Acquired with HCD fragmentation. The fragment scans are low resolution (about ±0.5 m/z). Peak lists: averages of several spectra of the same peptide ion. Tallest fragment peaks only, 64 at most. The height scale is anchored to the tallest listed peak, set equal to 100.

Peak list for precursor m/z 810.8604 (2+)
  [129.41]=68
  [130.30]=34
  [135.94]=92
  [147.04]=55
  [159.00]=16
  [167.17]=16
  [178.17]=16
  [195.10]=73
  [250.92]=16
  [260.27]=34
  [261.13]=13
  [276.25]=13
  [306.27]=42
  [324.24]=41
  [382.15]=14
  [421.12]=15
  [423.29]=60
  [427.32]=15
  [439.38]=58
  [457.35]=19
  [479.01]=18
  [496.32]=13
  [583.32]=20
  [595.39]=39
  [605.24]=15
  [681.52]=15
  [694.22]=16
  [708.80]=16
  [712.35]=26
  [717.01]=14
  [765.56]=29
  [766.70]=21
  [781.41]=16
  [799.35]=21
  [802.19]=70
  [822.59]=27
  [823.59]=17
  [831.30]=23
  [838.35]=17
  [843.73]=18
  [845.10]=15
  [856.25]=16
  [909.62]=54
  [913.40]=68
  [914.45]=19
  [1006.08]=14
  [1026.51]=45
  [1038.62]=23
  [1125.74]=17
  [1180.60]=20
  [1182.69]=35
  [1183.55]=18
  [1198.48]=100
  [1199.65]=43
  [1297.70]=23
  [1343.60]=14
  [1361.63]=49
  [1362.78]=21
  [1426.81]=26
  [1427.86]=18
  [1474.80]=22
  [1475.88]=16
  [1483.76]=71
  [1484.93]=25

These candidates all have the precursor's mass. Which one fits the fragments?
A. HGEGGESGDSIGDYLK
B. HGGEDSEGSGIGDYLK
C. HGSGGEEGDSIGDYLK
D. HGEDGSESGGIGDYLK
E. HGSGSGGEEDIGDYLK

Answer: D, HGEDGSESGGIGDYLK.

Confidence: confident, 99%
Ion assignments: 1198.48 = b13+ | 195.10 = b2+ | 1483.76 = y15+ | 802.19 = prec-H2O++ | 913.40 = b10+ | 423.29 = y3+ | 439.38 = b4+ | 147.04 = y1+ | 909.62 = y9+ | 1361.63 = b14+ | 1026.51 = b11+ | 1199.65 = b13+ isotope | 306.27 = b3-H2O+ | 324.24 = b3+ | 595.39 = y5+ | 1182.69 = y12+ | 260.27 = y2+ | 765.56 = y7+ | 822.59 = y8+ | 712.35 = b7+ | 1426.81 = y14+ | 1484.93 = y15+ isotope | 1297.70 = y13+ | 1038.62 = y10+ | 1474.80 = b15+ | 1362.78 = b14+ isotope | 799.35 = b8+ | 583.32 = b6+ | 1180.60 = b13-H2O+ | 914.45 = b10+ isotope | 457.35 = b10++ | 1427.86 = y14+ isotope | 1183.55 = y12+ isotope | 1125.74 = y11+ | 823.59 = y8+ isotope | 838.35 = b9-H2O+ | 781.41 = b8-H2O+ | 167.17 = a2+ | 1475.88 = b15+ isotope | 178.17 = b2-NH3+ | 681.52 = b14++ | 1343.60 = b14-H2O+ | 496.32 = b5+